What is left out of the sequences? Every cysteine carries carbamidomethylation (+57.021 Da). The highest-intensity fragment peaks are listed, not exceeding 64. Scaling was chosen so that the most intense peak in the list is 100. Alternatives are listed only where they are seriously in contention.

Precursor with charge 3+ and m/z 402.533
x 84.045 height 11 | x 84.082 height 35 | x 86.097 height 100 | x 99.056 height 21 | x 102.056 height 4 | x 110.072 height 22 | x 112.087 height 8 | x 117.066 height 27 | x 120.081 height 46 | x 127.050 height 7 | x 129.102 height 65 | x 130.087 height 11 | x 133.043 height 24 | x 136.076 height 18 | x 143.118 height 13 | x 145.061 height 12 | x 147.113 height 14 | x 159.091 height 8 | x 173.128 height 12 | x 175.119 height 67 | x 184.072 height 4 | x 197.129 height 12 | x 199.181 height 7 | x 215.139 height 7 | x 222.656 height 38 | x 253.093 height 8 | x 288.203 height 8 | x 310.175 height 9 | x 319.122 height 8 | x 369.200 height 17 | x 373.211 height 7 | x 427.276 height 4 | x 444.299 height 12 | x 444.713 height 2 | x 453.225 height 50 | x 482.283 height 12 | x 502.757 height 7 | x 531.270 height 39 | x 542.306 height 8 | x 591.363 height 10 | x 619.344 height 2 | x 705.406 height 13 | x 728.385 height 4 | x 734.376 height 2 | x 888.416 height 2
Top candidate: GSGVCWDLRR
Conf.: confident
Other contenders: none in contention
Formula: C50H80N18O15S
Matched intensity: 53%
Taxon: Arabidopsis thaliana
Measured neutral mass: 1204.577 Da
Order taken from the database: G1-S2, W6-D7, L8-R9
Fragment assignments: 86.097: L/I immonium; 112.087: R-NH3 immonium; 117.066: a2; 127.050: b2-H2O; 133.043: C(cam) immonium; 145.061: b2; 159.091: W immonium; 175.119: y1; 184.072: b3-H2O; 222.656: y3^2; 373.211: y5^2; 427.276: y3-NH3; 444.299: y3; 444.713: y6-NH3^2; 453.225: y6^2; 502.757: y7^2; 531.270: y8^2; 542.306: y4-NH3; 728.385: y5-NH3; 888.416: y6-NH3

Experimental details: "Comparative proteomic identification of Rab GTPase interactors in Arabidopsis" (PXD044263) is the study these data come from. The sample was taken from Arabidopsis thaliana. Liquid-grown seedling roots treated with NAA; DTSSP crosslinking, microsome solubilisation in CHAPS, anti-GFP magnetic bead co-IP; short SDS-PAGE, in-gel trypsin digestion; C18 nanoLC 60 min gradient, Q Exactive HF, top-12 HCD. Sample details: strain: Col-0; material: roots; treatment: naphthyl acetic acid; dose: 5 µM; time: 3 days after treatment (17 days growth); medium: 0.3x Murashige and Skoog, 1% sucrose, liquid; extract: anti-GFP co-immunoprecipitation of crosslinked microsomes. Digestion protease: trypsin.